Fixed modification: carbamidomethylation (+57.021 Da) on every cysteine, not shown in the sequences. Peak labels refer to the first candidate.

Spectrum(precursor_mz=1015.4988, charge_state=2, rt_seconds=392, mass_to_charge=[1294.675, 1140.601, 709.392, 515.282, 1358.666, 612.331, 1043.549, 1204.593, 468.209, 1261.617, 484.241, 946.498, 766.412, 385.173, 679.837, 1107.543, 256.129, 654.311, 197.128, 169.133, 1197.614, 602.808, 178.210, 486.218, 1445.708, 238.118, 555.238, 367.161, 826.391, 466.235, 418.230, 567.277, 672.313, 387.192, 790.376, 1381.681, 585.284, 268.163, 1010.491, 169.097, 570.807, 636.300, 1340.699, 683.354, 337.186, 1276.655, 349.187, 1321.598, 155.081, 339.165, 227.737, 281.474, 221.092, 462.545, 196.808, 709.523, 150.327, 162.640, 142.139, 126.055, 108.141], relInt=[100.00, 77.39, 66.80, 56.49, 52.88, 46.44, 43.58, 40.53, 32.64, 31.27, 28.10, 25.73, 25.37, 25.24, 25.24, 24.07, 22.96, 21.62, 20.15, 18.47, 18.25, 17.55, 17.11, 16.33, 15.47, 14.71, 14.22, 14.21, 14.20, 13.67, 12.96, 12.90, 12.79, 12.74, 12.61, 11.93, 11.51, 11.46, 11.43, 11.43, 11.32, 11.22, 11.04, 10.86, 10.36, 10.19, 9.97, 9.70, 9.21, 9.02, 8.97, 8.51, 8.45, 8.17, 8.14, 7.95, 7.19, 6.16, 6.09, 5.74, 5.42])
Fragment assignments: internal-PG = 155.081, internal-PA = 169.097, a2 = 169.133, b2 = 197.128, internal-PAS-H2O = 238.118, internal-PAS = 256.129, b3 = 268.163, b4-H2O = 337.186, internal-SPGP = 339.165, internal-PGPP = 349.187, internal-PASE = 385.173, y4 = 418.230, b5-H2O = 466.235, b5 = 484.241, internal-PASET = 486.218, y5 = 515.282, b6-H2O = 567.277, b6 = 585.284, y12²⁺ = 602.808, y6 = 612.331, b7-H2O = 654.311, b7 = 672.313, y14²⁺ = 679.837, y7 = 709.392, y8 = 766.412, b9 = 826.391, y10-CH4SO = 946.498, y10 = 1010.491, y11-CH4SO = 1043.549, y11 = 1107.543, y12-CH4SO = 1140.601, y13-CH4SO = 1197.614, y12 = 1204.593, y13 = 1261.617, y14-CH4SO = 1294.675, b14 = 1321.598, y14 = 1358.666, y15 = 1445.708
Interpretation: VPASETSPGPPPM(ox)GPPPPSSK (confidence 0.99)
PTMs: oxidation on M13; Matched intensity: 80%; Bonds covered: 14 of 20; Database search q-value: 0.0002; Observed mass: 2028.983 Da; Stretches of unproven order: V1-P2, S4-E5, P12-M13, P18-K21

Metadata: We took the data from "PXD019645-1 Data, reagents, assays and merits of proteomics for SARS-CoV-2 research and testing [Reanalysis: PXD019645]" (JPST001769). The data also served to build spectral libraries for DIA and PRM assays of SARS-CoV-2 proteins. The protease used was trypsin. Note that the instrument was Orbitrap Fusion Lumos.